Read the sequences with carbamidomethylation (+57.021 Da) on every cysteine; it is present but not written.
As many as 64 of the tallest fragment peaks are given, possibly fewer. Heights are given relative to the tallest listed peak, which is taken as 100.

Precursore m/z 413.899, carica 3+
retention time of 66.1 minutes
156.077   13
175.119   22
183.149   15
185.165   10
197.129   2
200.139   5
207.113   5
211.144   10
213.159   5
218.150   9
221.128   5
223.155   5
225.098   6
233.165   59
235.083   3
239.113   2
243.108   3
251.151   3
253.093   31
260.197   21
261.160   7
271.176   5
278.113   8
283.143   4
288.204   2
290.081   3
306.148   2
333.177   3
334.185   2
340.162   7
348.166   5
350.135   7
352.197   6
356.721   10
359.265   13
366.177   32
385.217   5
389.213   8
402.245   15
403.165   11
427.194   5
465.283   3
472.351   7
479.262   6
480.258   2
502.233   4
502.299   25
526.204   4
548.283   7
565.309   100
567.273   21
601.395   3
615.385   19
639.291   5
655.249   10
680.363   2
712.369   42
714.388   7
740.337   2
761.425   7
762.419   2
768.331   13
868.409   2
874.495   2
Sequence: LDHICEIVLK
Posterior probability: 0.99
Runners-up: none in contention
Modifications: only the fixed ones | Chemical formula: C55H94N14O16S | Monoisotopic mass: 1238.6693 Da | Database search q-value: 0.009 | Precursor neutral mass: 1238.675 Da | Residues the ladder does not order: L1-H3, L9-K10
Assignments: 260.20 is y2; 348.17 is b3-18; 359.27 is y3; 366.18 is b3; 472.35 is y4; 479.26 is b4; 601.40 is y5; 639.29 is b5; 740.34 is a6; 761.43 is y6; 768.33 is b6; 874.50 is y7

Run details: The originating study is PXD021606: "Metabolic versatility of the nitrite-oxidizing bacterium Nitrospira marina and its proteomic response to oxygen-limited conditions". Biological source: Nitrospira marina Nb-295. Filtered fixed cells lysed in SDS buffer; tube-gel trypsin digestion with reduction/alkylation; nanoLC C18 160 min gradient on Q Exactive Orbitrap, data-dependent top 15 MS/MS, m/z 380-1580. Experimental condition: strain: Nb-295; material: cells. Digestion: trypsin. For these measurements the instrument was Q Exactive.